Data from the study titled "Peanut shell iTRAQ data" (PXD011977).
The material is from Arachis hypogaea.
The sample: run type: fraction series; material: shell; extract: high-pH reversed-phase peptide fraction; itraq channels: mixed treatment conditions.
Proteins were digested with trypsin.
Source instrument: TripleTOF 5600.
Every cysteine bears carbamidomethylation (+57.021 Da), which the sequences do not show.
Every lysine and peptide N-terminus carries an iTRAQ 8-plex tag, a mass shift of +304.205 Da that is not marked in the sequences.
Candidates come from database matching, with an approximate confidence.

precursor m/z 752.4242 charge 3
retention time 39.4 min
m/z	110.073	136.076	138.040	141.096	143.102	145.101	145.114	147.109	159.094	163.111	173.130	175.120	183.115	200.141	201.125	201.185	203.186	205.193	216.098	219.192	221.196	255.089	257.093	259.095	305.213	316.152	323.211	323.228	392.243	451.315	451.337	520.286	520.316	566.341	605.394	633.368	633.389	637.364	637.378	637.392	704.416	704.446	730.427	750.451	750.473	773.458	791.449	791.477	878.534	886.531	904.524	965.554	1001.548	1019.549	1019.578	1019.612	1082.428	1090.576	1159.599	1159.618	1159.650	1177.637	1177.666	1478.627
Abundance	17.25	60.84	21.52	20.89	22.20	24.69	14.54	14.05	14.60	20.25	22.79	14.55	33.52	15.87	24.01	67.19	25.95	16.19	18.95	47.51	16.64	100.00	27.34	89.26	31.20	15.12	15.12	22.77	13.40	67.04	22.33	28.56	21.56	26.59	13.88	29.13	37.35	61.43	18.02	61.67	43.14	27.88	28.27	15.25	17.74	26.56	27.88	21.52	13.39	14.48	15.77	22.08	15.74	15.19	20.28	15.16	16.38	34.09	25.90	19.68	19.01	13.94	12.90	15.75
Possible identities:
#1 SQLASLDASLSQIADK: 99%
Modifications: only the fixed ones | Monoisotopic mass: 2254.2630 Da | Mass error: -5.4 ppm | Share of listed intensity explained: 26% | Backbone bonds with an ion: 13 of 15 | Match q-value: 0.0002 | Precursor neutral mass: 2254.251 Da | Order taken from the database: Q2-L3, A8-S9
Explained peaks: 305.213: tag ion; 392.243: b1; 451.315: y1; 566.341: y2; 605.394: a3; 633.389: b3; 637.378: y3; 704.416: b4; 750.473: y4; 773.458: b5-H2O; 791.449: b5; 878.534: y5; 886.531: b6-H2O; 904.524: b6; 965.554: y6; 1001.548: b7-H2O; 1019.578: b7; 1159.618: b9-H2O; 1177.637: b9